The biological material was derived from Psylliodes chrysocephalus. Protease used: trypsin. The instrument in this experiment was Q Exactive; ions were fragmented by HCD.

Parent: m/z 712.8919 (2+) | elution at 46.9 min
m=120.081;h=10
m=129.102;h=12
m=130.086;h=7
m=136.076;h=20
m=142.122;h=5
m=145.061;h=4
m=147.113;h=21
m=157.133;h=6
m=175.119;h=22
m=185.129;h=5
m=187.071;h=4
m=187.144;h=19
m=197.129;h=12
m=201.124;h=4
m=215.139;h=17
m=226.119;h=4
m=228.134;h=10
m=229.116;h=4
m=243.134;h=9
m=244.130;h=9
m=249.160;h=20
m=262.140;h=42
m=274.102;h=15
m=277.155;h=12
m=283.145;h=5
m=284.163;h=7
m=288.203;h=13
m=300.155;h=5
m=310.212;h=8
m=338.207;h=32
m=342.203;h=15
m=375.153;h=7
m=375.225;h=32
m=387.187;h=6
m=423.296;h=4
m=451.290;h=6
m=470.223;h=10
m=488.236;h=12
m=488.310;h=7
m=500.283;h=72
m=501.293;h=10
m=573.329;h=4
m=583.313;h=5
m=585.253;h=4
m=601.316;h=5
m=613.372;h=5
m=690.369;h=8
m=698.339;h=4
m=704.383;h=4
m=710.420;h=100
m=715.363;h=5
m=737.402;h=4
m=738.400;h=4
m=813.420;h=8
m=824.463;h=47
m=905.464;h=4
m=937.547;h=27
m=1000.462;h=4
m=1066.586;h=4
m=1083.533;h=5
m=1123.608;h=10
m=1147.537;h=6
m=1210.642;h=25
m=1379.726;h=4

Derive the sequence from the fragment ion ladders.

Precursor (2+) at m/z 712.8919: neutral mass 1423.769 Da.

Beginning at water plus a proton (19.018), read the y ions from the C-terminus:
y1 175.119: +156.101 = R
y ion 500.283: +325.164 = an open gap
y ion 613.372: +113.089 = L/I
y ion 710.420: +97.048 = P
y ion 824.463: +114.043 = N
y ion 937.547: +113.084 = L/I
y ion 1066.586: +129.039 = E
y ion 1123.608: +57.022 = G
y ion 1210.642: +87.034 = S
Spacing between the final y ion and MH+: 214.13 = a gap that fits L/I + T (order open)

b ladder, starting at 1.007 for a proton, read from the N-terminus:
b2 215.139: +214.132 = a gap that fits L/I + T (order open)
b ion 488.236: +273.097 = a gap that fits C(+57.02) + L/I, or S + W (order open)
b ion 601.316: +113.080 = L/I
b ion 715.363: +114.047 = N

From these steps alone: <214.132>SGELNPL<325.164>R. L is written for L/I.

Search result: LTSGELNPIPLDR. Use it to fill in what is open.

- LT: calculated 214.132, observed 214.132
- PLD: calculated 325.164, observed 325.164
Its calculated mass is 1423.767 Da, and the precursor gives 1423.769.

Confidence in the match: 99%
Explained peaks: 145.061 -> int. SG | 175.119 -> y1 | 187.071 -> int. GE | 187.144 -> a2 | 197.129 -> b2-H2O | 201.124 -> int. LD-CO | 215.139 -> b2 | 228.134 -> int. LN | 229.116 -> int. LD | 243.134 -> int. EL | 274.102 -> int. SGE | 284.163 -> b3-H2O | 300.155 -> int. GEL | 375.153 -> int. TSGE | 387.187 -> int. SGEL | 470.223 -> b5-H2O | 488.236 -> b5 | 500.283 -> y4 | 583.313 -> b6-H2O | 601.316 -> b6 | 613.372 -> y5 | 698.339 -> b7-NH3 | 704.383 -> precursor-NH3^2 | 710.420 -> y6 | 715.363 -> b7 | 824.463 -> y7 | 937.547 -> y8 | 1066.586 -> y9 | 1123.608 -> y10 | 1210.642 -> y11